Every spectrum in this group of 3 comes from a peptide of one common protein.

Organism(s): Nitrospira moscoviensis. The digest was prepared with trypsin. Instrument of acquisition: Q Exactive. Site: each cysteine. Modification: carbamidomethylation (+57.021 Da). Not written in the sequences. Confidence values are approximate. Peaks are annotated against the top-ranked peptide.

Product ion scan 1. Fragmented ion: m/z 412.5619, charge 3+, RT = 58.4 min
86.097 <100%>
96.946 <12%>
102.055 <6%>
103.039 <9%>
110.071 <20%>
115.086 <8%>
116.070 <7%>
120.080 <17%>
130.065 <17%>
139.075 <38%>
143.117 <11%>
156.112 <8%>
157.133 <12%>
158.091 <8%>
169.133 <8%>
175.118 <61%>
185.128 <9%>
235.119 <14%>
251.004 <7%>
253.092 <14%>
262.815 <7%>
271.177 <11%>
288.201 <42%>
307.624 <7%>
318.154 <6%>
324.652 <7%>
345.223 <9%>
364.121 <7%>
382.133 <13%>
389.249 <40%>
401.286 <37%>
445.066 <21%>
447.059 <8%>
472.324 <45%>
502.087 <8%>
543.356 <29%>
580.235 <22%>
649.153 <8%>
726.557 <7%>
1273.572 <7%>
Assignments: L/I immonium = 86.097, y1 = 175.118, y4 = 472.324, y2 = 288.201, y3 = 401.286, y5 = 543.356, b5 = 580.235, H immonium = 110.071, internal HD = 253.092, internal PH = 235.119, internal HDE = 382.133, internal LA-CO = 157.133, y2-NH3 = 271.177, internal LA = 185.128, y1-NH3 = 158.091, internal HDE-H2O = 364.121, E immonium = 102.055, b3-H2O = 318.154
Putative peptide: TPHDELAALLR (confidence 99%)

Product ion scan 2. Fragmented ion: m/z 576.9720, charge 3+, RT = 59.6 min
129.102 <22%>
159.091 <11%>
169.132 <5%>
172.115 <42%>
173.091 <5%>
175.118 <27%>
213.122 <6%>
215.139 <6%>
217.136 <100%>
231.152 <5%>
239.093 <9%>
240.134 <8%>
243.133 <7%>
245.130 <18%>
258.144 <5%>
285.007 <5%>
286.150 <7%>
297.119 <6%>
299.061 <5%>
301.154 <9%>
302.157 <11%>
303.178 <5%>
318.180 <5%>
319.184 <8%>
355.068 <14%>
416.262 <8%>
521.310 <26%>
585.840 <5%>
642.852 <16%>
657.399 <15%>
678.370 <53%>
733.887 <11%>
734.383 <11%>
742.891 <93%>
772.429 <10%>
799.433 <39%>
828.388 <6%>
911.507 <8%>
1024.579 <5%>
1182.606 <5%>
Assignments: a2 = 217.136, y12(2+) = 742.891, y11(2+) = 678.370, y13(2+) = 799.433, y1 = 175.118, y8(2+) = 521.310, b2 = 245.130, y10(2+) = 642.852, y5 = 657.399, y12-NH3(2+) = 734.383, y12-H2O(2+) = 733.887, y6 = 772.429, y3 = 416.262, y7-NH3 = 911.507, y2-NH3 = 286.150, internal LE = 243.133, internal LE-CO = 215.139, y2 = 303.178, y8-NH3 = 1024.579
Putative peptide: MLEANELRDQLIQR (confidence 99%)

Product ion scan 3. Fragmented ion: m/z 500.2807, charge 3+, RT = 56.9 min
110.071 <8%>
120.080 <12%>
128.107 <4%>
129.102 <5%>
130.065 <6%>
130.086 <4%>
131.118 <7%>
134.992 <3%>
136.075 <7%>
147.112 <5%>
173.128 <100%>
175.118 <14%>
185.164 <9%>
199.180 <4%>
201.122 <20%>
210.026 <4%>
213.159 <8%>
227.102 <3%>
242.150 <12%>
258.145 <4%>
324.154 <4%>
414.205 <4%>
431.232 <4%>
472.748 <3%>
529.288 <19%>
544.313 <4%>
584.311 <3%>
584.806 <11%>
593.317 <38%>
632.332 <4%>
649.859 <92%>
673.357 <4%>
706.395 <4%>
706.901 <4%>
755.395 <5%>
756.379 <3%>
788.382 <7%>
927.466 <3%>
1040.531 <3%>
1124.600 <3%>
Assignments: a2 = 173.128, y10(2+) = 649.859, y9(2+) = 593.317, b2 = 201.122, y8(2+) = 529.288, y1 = 175.118, internal LQ = 242.150, y9-NH3(2+) = 584.806, y6 = 788.382, y11(2+) iso1 = 706.901, y5 = 673.357, y4 = 544.313, y3 = 431.232, y11(2+) = 706.395, y3-NH3 = 414.205, y7-NH3 = 927.466, y8-NH3 = 1040.531, y7(2+) = 472.748, y9-H2O(2+) = 584.311
Putative peptide: SLLQLRDELQQR (confidence 99%)

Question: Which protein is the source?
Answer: Regulator of SigK (NITMOv2_2458, A0A0K2GD38).

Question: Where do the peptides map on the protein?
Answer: SLLQLRDELQQR (169-180), MLEANELRDQLIQR (181-194), TPHDELAALLR (214-224).

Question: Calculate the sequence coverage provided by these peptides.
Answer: A total of 37 of 333 residues (11%).